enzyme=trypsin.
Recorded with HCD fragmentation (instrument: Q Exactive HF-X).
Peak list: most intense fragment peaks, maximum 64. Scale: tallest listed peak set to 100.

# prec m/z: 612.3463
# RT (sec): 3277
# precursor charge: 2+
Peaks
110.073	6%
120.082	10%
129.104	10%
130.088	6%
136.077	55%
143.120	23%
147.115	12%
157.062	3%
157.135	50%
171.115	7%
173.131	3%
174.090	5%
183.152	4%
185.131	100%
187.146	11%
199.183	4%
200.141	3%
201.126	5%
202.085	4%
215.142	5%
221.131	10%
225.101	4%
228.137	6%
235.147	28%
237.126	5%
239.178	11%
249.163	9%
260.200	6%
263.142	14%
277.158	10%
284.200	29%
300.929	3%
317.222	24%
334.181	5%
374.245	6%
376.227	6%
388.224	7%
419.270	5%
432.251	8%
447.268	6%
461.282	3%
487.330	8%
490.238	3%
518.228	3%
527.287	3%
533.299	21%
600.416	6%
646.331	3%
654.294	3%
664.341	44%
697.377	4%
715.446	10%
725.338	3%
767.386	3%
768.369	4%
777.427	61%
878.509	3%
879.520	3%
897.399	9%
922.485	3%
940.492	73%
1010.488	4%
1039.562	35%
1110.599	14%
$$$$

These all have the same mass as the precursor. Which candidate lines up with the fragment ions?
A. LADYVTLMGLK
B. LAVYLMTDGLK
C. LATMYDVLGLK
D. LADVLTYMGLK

Choice B, LAVYLMTDGLK.

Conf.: 0.99
Fragment matches:
m/z 129.104: y1-H2O
m/z 130.088: y1-NH3
m/z 136.077: Imm-Y
m/z 143.120: internal AV-CO
m/z 147.115: y1
m/z 157.135: a2
m/z 171.115: internal AV
m/z 185.131: b2
m/z 235.147: internal VY-CO
m/z 249.163: internal YL-CO
m/z 260.200: y2
m/z 263.142: internal VY
m/z 277.158: internal YL
m/z 284.200: b3
m/z 317.222: y3
m/z 334.181: internal AVY
m/z 376.227: internal VYL
m/z 419.270: a4
m/z 432.251: y4
m/z 447.268: b4
m/z 533.299: y5
m/z 646.331: y6-H2O
m/z 664.341: y6
m/z 777.427: y7
m/z 922.485: y8-H2O
m/z 940.492: y8
m/z 1039.562: y9
m/z 1110.599: y10